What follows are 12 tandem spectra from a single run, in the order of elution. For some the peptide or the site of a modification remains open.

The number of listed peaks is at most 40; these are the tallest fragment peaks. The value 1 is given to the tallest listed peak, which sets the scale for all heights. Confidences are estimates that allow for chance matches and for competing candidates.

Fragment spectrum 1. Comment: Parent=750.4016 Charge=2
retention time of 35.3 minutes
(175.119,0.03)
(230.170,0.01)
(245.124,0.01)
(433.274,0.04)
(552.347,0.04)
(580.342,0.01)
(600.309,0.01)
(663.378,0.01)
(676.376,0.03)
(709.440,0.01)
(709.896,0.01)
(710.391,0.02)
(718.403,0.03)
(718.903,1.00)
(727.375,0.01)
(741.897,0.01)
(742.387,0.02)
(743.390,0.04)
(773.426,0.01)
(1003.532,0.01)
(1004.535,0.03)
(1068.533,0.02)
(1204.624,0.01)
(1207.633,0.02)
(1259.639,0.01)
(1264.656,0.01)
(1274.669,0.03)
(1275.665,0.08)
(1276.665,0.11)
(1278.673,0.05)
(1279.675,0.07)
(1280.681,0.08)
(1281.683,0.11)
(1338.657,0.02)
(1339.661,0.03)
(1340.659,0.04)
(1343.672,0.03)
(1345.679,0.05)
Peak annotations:
175.12,y1
773.43,y7
433.27,b1
580.34,b2
727.38,b3
1068.53,b6
245.12,y2-17
1003.53,y9-64
663.38,b3-64
552.35,a2
718.40,parent-64^2
741.90,parent-17^2
Sequences that fit:
1) [TMTpro]-QFM[Oxidation]VQNGLSR (likely)

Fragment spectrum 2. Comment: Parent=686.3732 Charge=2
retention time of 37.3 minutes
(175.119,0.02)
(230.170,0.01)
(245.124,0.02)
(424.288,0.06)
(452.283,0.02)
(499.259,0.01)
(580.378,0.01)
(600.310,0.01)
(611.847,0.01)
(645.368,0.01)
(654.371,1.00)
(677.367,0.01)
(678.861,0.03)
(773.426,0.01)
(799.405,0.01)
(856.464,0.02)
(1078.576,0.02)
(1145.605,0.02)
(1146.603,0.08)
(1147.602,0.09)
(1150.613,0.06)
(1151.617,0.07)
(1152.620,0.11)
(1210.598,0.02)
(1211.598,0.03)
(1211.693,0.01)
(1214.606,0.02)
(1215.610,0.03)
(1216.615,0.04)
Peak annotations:
175.12,y1
773.43,y7
452.28,b1
245.12,y2-17
856.46,y8-64
424.29,a1
654.37,parent-64^2
677.37,parent-18^2
Sequences that fit:
1) [TMTpro]-FM[Oxidation]VQNGLSR (likely)

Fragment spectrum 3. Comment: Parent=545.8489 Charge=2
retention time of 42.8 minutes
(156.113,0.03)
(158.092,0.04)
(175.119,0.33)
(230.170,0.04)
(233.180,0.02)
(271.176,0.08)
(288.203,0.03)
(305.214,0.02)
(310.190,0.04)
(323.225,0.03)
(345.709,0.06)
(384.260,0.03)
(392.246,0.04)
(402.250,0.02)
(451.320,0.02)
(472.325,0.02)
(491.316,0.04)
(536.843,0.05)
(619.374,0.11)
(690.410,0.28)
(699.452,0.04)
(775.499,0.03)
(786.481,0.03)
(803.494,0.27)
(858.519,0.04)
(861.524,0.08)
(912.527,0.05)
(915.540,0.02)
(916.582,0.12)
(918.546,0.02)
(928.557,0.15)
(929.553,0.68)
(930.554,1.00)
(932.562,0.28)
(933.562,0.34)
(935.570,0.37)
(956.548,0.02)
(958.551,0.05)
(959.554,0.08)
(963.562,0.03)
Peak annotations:
175.12,y1
288.20,y2
472.33,y4
699.45,y6
392.25,b1
491.32,b2
619.37,b3
690.41,b4
803.49,b5
916.58,b6
158.09,y1-17
271.18,y2-17
384.26,y3-17
775.50,a5
536.84,parent-18^2
305.21,intact tag
Sequences that fit:
1) [TMTpro]-SVQALLR (near certain)
Molecular formula: C42[13C]7H88N12[15N]2O13

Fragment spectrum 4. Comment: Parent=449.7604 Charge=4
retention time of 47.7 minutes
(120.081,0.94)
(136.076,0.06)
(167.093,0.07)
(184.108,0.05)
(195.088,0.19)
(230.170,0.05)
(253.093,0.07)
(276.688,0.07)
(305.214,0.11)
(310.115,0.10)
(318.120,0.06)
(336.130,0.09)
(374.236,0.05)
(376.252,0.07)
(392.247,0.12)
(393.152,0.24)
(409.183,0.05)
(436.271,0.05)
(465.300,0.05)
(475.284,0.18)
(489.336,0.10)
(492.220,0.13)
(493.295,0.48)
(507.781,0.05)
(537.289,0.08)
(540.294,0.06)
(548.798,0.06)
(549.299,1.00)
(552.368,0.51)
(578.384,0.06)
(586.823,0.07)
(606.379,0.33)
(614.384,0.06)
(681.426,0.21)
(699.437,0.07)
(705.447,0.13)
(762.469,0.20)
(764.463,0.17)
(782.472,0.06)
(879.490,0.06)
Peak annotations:
552.37,y2
276.69,y2^2
699.44,y3
782.47,y4
392.25,b1
493.30,b2
606.38,b3
705.45,b4
762.47,b5
507.78,b7^2
549.30,b8^2
681.43,y3-18
764.46,y4-18
879.49,y5-18
537.29,y7-18^2
586.82,y8-18^2
475.28,b2-18
540.29,b8-18^2
465.30,a2
578.38,a3
167.09,GH-28 internal
195.09,GH internal
253.09,HD internal
310.12,GHD internal
318.12,HDT[Dehydrated]-18 internal
336.13,HDT[Dehydrated] internal
393.15,GHDT[Dehydrated] internal
409.18,VGHD internal
120.08,F immonium
305.21,intact tag
Sequences that fit:
1) [TMTpro]-STLVGHDT[Dehydrated]FTK[TMTpro] (very likely)
Molecular formula: C69[13C]14H132N16[15N]4O23

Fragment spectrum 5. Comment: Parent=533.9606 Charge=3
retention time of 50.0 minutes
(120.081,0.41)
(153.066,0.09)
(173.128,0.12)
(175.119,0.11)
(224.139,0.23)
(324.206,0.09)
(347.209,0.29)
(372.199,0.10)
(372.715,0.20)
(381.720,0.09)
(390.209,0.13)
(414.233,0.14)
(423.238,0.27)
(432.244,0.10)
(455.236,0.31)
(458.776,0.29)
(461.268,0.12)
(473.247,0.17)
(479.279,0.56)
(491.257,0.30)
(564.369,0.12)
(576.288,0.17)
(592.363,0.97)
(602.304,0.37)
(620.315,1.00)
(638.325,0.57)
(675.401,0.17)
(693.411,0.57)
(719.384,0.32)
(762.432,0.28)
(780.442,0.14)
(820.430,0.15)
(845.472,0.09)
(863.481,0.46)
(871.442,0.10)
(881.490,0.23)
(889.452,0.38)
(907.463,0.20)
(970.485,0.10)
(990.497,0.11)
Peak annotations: no assignments
Sequences that fit: no reliable match

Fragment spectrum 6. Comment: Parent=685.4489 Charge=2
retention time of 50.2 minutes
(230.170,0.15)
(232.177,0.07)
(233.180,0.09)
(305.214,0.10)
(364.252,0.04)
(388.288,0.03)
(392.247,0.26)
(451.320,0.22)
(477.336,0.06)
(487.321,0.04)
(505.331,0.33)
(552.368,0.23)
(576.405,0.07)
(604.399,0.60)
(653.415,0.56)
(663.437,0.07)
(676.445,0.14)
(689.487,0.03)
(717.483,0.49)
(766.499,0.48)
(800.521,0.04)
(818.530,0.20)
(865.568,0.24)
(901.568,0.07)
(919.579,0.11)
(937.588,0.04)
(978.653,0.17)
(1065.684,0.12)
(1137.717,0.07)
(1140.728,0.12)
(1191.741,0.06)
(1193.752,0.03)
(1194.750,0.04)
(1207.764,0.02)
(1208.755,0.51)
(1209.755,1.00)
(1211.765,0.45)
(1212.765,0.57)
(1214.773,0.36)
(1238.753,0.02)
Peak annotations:
451.32,y1
552.37,y2
653.42,y3
766.50,y4
865.57,y5
978.65,y6
392.25,b1
505.33,b2
604.40,b3
717.48,b4
818.53,b5
919.58,b6
487.32,b2-18
800.52,b5-18
901.57,b6-18
364.25,a1
477.34,a2
576.41,a3
689.49,a4
676.45,parent-18^2
305.21,intact tag
Sequences that fit:
1) [TMTpro]-SLVITTK[TMTpro] (near certain)
Molecular formula: C50[13C]14H114N10[15N]4O17

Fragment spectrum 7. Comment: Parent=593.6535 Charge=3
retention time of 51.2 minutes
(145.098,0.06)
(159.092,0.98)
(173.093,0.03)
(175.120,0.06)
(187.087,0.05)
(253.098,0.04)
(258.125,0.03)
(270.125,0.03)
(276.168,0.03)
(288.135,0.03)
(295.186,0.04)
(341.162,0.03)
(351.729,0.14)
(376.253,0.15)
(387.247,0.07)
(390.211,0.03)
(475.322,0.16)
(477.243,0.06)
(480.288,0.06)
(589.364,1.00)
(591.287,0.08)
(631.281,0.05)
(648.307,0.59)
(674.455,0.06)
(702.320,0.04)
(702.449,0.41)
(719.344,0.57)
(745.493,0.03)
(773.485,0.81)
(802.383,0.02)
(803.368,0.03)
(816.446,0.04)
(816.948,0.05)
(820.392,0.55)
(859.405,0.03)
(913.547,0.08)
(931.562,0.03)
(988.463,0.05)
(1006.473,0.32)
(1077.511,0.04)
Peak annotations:
175.12,y1
276.17,y2
390.21,y3
477.24,y4
591.29,y5
648.31,y6
719.34,y7
820.39,y8
1006.47,y9
1077.51,y10
376.25,b1
475.32,b2
589.36,b3
702.45,b4
773.49,b5
631.28,y6-17
702.32,y7-17
802.38,y8-18
803.37,y8-17
988.46,y9-18
674.46,a4
745.49,a5
145.10,TA-28 internal
173.09,TA internal
258.13,AW internal
270.13,WT-18 internal
288.14,WT internal
159.09,W immonium
Sequences that fit:
1) [TMTpro]-AVNLAWTAGNSNTR (near certain)
Molecular formula: C70[13C]7H124N22[15N]2O24

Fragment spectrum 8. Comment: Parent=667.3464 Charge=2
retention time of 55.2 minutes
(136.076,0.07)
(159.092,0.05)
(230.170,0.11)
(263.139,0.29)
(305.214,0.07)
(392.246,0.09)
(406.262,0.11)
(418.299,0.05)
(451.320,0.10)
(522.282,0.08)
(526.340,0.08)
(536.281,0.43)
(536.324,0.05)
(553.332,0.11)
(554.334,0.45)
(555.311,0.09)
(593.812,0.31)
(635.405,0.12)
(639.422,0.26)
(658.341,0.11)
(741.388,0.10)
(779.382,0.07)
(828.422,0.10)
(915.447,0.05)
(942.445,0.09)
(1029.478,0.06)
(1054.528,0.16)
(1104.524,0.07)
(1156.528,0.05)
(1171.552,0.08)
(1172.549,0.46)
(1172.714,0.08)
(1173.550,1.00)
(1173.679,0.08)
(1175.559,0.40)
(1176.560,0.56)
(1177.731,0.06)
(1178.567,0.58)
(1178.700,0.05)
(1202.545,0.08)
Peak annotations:
263.14,y2
779.38,y6
942.45,y7
392.25,b1
555.31,b2
741.39,b3
828.42,b4
915.45,b5
536.28,b6^2
1054.53,b6-17
658.34,parent-18^2
136.08,Y immonium
159.09,W immonium
305.21,intact tag
Sequences that fit:
1) [TMTpro]-SYWSSRPF (near certain)
Molecular formula: C57[13C]7H89N13[15N]2O16

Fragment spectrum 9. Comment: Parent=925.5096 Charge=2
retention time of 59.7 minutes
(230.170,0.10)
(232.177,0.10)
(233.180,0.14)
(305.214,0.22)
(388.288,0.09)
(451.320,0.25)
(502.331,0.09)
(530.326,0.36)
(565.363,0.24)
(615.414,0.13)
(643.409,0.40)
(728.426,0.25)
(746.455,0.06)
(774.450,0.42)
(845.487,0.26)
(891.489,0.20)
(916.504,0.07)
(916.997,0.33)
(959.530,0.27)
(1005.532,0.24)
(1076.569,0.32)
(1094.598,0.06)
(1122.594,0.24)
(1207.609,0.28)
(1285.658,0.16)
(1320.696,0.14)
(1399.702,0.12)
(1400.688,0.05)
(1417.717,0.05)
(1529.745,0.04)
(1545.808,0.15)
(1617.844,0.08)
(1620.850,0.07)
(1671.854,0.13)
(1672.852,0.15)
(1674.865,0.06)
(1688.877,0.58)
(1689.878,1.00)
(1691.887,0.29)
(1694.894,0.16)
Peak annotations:
451.32,y1
565.36,y2
728.43,y3
891.49,y4
1005.53,y5
1076.57,y6
1207.61,y7
1320.70,y8
530.33,b2
643.41,b3
774.45,b4
845.49,b5
959.53,b6
1122.59,b7
1285.66,b8
1399.70,b9
502.33,a2
615.41,a3
746.46,a4
1094.60,a7
916.50,parent-18^2
917.00,parent-17^2
305.21,intact tag
Sequences that fit:
1) [TMTpro]-PQLMANYYNK[TMTpro] (near certain)
Molecular formula: C72[13C]14H134N16[15N]4O22S

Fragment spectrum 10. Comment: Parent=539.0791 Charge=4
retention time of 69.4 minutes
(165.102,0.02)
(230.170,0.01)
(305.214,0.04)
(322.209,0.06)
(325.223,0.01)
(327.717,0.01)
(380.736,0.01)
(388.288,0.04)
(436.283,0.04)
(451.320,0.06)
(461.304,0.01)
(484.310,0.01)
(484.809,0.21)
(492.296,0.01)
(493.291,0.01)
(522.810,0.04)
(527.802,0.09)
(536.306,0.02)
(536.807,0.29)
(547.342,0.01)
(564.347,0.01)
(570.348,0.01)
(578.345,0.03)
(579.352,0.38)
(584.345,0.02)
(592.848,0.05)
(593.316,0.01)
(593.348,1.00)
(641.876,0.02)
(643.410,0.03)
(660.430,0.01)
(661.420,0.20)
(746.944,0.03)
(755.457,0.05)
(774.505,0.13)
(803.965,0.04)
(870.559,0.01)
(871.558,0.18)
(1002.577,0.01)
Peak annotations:
451.32,y1
661.42,y3
774.51,y4
871.56,y5
436.28,y5^2
484.81,y6^2
547.34,b2
380.74,b4^2
493.29,b7^2
536.81,b8^2
593.35,b9^2
641.88,b10^2
746.94,b12^2
643.41,y3-18
527.80,b8-18^2
584.35,b9-18^2
305.21,intact tag
Sequences that fit:
1) [TMTpro]-IEGRPGASLPPLN[Ammonia-loss]LK[TMTpro] (likely)

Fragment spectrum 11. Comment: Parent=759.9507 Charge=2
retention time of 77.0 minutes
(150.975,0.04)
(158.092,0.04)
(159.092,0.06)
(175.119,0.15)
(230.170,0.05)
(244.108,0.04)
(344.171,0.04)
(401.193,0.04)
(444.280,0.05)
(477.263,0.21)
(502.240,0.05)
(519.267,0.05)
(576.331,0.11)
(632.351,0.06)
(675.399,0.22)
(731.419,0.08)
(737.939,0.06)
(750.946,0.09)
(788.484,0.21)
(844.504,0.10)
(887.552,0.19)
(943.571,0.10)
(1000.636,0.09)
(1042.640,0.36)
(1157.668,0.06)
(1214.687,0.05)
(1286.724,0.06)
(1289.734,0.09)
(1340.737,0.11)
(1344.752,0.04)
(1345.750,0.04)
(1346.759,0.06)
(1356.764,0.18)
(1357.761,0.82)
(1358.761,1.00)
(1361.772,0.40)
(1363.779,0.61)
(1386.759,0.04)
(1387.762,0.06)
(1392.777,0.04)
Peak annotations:
175.12,y1
519.27,y4
632.35,y5
731.42,y6
844.50,y7
943.57,y8
1042.64,y9
1157.67,y10
477.26,b2
576.33,b3
675.40,b4
788.48,b5
887.55,b6
1000.64,b7
158.09,y1-17
344.17,y2-17
401.19,y3-17
502.24,y4-17
750.95,parent-18^2
159.09,W immonium
Sequences that fit:
1) [TMTpro]-GDVVIVLTGWR (near certain)
Molecular formula: C64[13C]7H116N16[15N]2O18

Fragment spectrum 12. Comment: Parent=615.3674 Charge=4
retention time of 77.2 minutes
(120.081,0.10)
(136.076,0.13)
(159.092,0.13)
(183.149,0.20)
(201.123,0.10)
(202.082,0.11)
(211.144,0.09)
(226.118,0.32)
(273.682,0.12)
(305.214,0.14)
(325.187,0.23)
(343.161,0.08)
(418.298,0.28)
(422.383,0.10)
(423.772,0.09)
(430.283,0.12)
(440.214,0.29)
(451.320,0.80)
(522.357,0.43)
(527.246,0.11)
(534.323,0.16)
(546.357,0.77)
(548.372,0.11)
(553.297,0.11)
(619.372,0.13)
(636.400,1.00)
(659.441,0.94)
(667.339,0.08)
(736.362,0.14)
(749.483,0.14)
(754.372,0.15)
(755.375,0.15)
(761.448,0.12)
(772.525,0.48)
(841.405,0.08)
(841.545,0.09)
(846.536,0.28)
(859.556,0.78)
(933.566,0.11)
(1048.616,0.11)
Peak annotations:
451.32,y1
522.36,y2
636.40,y3
749.48,y4
846.54,y5
423.77,y5^2
933.57,y6
418.30,b1
546.36,b2
659.44,b3
772.53,b4
859.56,b5
619.37,y3-17
841.55,b5-18
183.15,PI-28 internal
201.12,LS internal
202.08,NS internal
211.14,PI internal
226.12,PQ internal
325.19,PQV internal
343.16,QVD internal
440.21,PQVD internal
553.30,PQVDI internal
667.34,PQVDIN internal
305.21,intact tag
Sequences that fit:
1) [TMTpro]-LQLLSPQVDINSPINAK[TMTpro] (near certain)
Molecular formula: C98[13C]14H190N24[15N]4O32

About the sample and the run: The sample under study is from Mus musculus. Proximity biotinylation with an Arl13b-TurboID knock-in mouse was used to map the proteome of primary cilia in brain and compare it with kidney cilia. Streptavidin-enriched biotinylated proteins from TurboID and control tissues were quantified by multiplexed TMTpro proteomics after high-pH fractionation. Recorded for this sample: extract: streptavidin-enriched biotinylated proteins; fraction: fraction 10. Protease used: trypsin. The data were collected using HCD fragmentation.